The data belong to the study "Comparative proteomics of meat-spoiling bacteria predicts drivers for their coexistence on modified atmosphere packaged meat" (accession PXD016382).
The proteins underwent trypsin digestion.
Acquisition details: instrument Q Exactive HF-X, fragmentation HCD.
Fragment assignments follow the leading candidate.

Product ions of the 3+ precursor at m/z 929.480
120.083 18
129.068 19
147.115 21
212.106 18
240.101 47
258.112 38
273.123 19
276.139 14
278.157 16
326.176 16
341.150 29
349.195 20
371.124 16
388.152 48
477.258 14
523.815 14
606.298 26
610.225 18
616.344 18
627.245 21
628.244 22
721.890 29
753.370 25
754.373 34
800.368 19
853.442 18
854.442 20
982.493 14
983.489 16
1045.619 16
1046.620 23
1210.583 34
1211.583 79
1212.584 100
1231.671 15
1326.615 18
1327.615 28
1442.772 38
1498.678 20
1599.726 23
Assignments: 120.083 -> immonium F, 129.068 -> b2, 276.139 -> b3, 616.344 -> y11^2, 721.890 -> y13^2, 1231.671 -> y11, 1442.772 -> y13
Likeliest peptide: AGFATAGGSDAPVEIPNPFYGIHAAVTR, 0.60
Measured neutral mass: 2785.418 Da